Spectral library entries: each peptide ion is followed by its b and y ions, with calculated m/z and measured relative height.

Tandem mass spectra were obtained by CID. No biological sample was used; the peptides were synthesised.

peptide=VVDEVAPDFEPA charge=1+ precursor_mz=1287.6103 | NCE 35
peak_mz:613.319 | int:30 | assignment:b6
peak_mz:675.298 | int:240 | assignment:y6
peak_mz:746.336 | int:80 | assignment:y7
peak_mz:825.399 | int:20 | assignment:b8
peak_mz:845.404 | int:10 | assignment:y8
peak_mz:972.467 | int:140 | assignment:b9
peak_mz:1101.510 | int:1000 | assignment:b10
peak_mz:1198.563 | int:10 | assignment:b11

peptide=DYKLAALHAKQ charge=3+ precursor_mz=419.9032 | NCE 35
peak_mz:147.076 | int:118 | assignment:y1
peak_mz:242.137 | int:412 | assignment:y4 2+
peak_mz:275.171 | int:59 | assignment:y2
peak_mz:279.098 | int:59 | assignment:b2
peak_mz:298.679 | int:118 | assignment:y5 2+
peak_mz:334.198 | int:118 | assignment:y6 2+
peak_mz:346.208 | int:294 | assignment:y3
peak_mz:369.716 | int:471 | assignment:y7 2+
peak_mz:426.259 | int:529 | assignment:y8 2+
peak_mz:456.751 | int:235 | assignment:b8 2+
peak_mz:483.267 | int:412 | assignment:y4
peak_mz:490.306 | int:1000 | assignment:y9 2+
peak_mz:492.269 | int:176 | assignment:b9 2+
peak_mz:520.277 | int:59 | assignment:b4
peak_mz:556.317 | int:588 | assignment:b10 2+
peak_mz:571.838 | int:59 | assignment:y10 2+
peak_mz:591.314 | int:59 | assignment:b5
peak_mz:662.351 | int:235 | assignment:b6
peak_mz:667.389 | int:59 | assignment:y6
peak_mz:775.435 | int:176 | assignment:b7

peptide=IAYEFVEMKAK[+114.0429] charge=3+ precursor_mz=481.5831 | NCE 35
peak_mz:185.128 | int:170 | assignment:b2
peak_mz:230.648 | int:10 | assignment:y3 2+
peak_mz:261.156 | int:70 | assignment:y1
peak_mz:296.168 | int:40 | assignment:y4 2+
peak_mz:332.193 | int:80 | assignment:y2
peak_mz:348.192 | int:60 | assignment:b3
peak_mz:360.689 | int:80 | assignment:y5 2+
peak_mz:410.223 | int:100 | assignment:y6 2+
peak_mz:460.288 | int:170 | assignment:y3
peak_mz:548.279 | int:80 | assignment:y8 2+
peak_mz:556.278 | int:30 | assignment:b9 2+
peak_mz:591.328 | int:310 | assignment:y4
peak_mz:624.303 | int:240 | assignment:b5
peak_mz:629.810 | int:900 | assignment:y9 2+
peak_mz:665.329 | int:1000 | assignment:y10 2+
peak_mz:720.371 | int:340 | assignment:y5
peak_mz:723.371 | int:130 | assignment:b6
peak_mz:819.439 | int:50 | assignment:y6
peak_mz:852.414 | int:40 | assignment:b7
peak_mz:966.508 | int:60 | assignment:y7

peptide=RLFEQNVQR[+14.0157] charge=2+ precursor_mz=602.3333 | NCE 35
peak_mz:189.135 | int:330 | assignment:y1
peak_mz:270.192 | int:70 | assignment:b2
peak_mz:317.193 | int:80 | assignment:y2
peak_mz:337.685 | int:30 | assignment:b5 2+
peak_mz:394.206 | int:50 | assignment:y6 2+
peak_mz:416.262 | int:70 | assignment:y3
peak_mz:417.261 | int:170 | assignment:b3
peak_mz:444.240 | int:100 | assignment:b7 2+
peak_mz:467.741 | int:50 | assignment:y7 2+
peak_mz:508.270 | int:20 | assignment:b8 2+
peak_mz:524.283 | int:90 | assignment:y8 2+
peak_mz:530.305 | int:140 | assignment:y4
peak_mz:546.303 | int:1000 | assignment:b4
peak_mz:658.363 | int:610 | assignment:y5
peak_mz:674.362 | int:210 | assignment:b5
peak_mz:787.406 | int:130 | assignment:y6
peak_mz:788.405 | int:240 | assignment:b6
peak_mz:887.473 | int:470 | assignment:b7
peak_mz:934.474 | int:290 | assignment:y7
peak_mz:1015.532 | int:1000 | assignment:b8
peak_mz:1047.558 | int:270 | assignment:y8

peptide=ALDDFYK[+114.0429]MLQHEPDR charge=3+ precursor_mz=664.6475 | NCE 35
peak_mz:300.155 | int:20 | assignment:b3
peak_mz:327.154 | int:10 | assignment:y5 2+
peak_mz:387.199 | int:40 | assignment:y3
peak_mz:415.182 | int:20 | assignment:b4
peak_mz:447.725 | int:30 | assignment:y7 2+
peak_mz:513.245 | int:70 | assignment:y8 2+
peak_mz:516.241 | int:50 | assignment:y4
peak_mz:549.750 | int:10 | assignment:b8 2+
peak_mz:562.251 | int:20 | assignment:b5
peak_mz:606.292 | int:10 | assignment:b9 2+
peak_mz:634.314 | int:100 | assignment:y9 2+
peak_mz:653.300 | int:60 | assignment:y5
peak_mz:715.846 | int:190 | assignment:y10 2+
peak_mz:725.314 | int:10 | assignment:b6
peak_mz:781.359 | int:20 | assignment:y6
peak_mz:789.380 | int:190 | assignment:y11 2+
peak_mz:803.372 | int:30 | assignment:b12 2+
peak_mz:846.894 | int:190 | assignment:y12 2+
peak_mz:904.407 | int:1000 | assignment:y13 2+
peak_mz:909.412 | int:30 | assignment:b14 2+
peak_mz:960.949 | int:30 | assignment:y14 2+
peak_mz:967.452 | int:20 | assignment:b7
peak_mz:1098.492 | int:20 | assignment:b8